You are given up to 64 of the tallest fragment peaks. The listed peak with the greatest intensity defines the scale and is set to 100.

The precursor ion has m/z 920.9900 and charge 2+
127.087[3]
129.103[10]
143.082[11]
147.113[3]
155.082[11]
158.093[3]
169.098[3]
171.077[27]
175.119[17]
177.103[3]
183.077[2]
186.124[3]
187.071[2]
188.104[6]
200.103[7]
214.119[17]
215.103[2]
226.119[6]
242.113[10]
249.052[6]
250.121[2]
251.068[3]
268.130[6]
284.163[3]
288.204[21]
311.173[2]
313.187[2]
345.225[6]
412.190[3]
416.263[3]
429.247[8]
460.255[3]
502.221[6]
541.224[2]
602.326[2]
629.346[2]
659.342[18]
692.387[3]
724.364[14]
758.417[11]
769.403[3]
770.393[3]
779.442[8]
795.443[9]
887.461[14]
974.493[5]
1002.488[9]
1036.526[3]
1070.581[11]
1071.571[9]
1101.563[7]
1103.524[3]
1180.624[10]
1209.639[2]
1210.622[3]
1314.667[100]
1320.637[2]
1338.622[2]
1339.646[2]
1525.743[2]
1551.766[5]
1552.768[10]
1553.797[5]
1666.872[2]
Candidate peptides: {"[Acetyl]-LWGKVNVDEVGGEALGR": "90%"}
Molecular formula: C81H129N23O26; Mass error: +9.5 ppm; Explained intensity: 42%; Bond coverage: 10 of 16; Protein match: Hemoglobin subunit beta (HBB, P68871); Residues: 15-31; Organism: Homo sapiens; Residues the ladder does not order: L1-K4, V5-N6, G12-E13, L15-G16
Explained peaks:
158.093,y1-NH3
175.119,y1
214.119,int(VGG)
313.187,int(VNV)
345.225,y3
416.263,y4
602.326,y6
659.342,y7
758.417,y8
887.461,y9
1002.488,y10
1101.563,y11
1314.667,y13

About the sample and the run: Species: Homo sapiens. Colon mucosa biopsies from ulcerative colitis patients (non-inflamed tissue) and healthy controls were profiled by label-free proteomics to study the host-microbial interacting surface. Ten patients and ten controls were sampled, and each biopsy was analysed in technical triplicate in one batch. The experiment used HCD for fragmentation.